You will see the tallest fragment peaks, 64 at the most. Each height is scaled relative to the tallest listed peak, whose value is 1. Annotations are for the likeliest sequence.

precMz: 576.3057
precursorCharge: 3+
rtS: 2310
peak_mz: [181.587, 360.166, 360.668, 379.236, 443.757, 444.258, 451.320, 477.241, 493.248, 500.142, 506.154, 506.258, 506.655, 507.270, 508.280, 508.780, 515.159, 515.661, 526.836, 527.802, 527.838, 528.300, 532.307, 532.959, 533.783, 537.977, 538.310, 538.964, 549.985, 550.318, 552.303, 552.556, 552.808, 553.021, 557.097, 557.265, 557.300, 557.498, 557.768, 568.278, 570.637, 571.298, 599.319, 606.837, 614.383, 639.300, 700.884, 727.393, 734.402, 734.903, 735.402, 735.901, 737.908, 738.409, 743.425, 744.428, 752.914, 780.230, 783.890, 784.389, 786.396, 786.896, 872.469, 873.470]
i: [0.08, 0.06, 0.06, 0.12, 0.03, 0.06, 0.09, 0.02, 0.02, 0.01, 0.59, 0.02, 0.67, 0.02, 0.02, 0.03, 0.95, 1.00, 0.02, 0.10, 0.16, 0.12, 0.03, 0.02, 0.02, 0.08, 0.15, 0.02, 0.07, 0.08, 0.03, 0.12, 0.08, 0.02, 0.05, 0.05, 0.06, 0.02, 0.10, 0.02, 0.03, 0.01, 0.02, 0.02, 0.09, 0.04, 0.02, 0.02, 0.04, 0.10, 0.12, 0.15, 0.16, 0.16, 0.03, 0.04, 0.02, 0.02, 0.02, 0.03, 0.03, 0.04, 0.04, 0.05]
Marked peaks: 451.320 y1 | 614.383 y2 | 743.425 y3 | 872.469 y4 | 557.265 b6²⁺ | 379.236 b4-H3PO4²⁺ | 443.757 b5-H3PO4²⁺ | 508.280 b6-H3PO4²⁺
Call: (tmtpro)-RVNT(ph)EEYK(tmtpro)
Est. probability: 0.90
PTMs: a TMTpro tag on the N-terminus, phosphorylation on T4 and a TMTpro tag on K8
Chemical formula: C60[13C]14H122N15[15N]4O25P
Monoisotopic mass: 1725.8948 Da
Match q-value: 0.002
Order not shown by the fragments: R1-T4

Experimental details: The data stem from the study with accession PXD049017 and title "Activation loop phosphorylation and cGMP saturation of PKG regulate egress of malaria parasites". Sample organism: Plasmodium falciparum 3D7. Protease used: trypsin. The spectra come from Orbitrap Eclipse, and fragmentation was by CID.